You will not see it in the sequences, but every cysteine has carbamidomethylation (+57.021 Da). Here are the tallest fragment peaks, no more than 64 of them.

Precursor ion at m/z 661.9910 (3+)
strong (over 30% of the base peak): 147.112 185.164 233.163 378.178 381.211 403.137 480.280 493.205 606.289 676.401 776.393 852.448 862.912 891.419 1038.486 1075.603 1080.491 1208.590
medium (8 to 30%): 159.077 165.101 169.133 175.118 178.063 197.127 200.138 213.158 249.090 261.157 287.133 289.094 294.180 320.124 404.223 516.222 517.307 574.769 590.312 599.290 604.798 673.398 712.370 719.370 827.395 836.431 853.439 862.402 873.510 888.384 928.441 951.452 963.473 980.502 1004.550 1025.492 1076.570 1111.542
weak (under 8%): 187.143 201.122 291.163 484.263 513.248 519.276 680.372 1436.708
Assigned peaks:
y1+ +K	147.112
y2+ +F	294.180
y3+ +S	381.211
y4+ +V	480.280
y6+ +PV	676.401
y7+ +C	836.431
y8+ +D	951.452
y9+ +E	1080.491
y10+ +K	1208.590
y10++	604.798
y14++	862.402
b2+ +LF	261.157
b9++	574.769
a2+	233.163
internal CQN	403.137
internal CQNI	516.222
Possible identities: {"LFCQNIKEDCPVVSFK": "confident, 99%"}
Theoretical neutral mass: 1982.9594 Da | Error: -4.1 ppm | Matched intensity: 31% | Backbone bonds with an ion: 10 of 15 | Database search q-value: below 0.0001 | Protein match: prostaglandin-endoperoxide synthase (MEDL_6265, A0A8S3Q8R8) | Taxon: Mytilus edulis
Further peaks fit a co-eluting peptide: TGQFDGIIDCAK (2+, m/z 662.81): b2+ 159.077, b3+ 287.133, y3+ 378.178, y4+ 493.205, y5+ 606.289, y6+ 719.370, y7+ 776.393, y8+ 891.419, y9+ 1038.486

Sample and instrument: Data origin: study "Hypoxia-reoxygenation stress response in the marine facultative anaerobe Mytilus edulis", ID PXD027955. The sample originates from Mytilus edulis. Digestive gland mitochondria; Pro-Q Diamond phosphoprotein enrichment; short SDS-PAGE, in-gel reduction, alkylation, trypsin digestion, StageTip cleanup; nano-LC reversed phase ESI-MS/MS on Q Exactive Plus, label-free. Conditions of this sample: material: digestive gland mitochondria; extract: phosphoprotein enrichment; treatment: normoxic control. The digest was prepared with trypsin.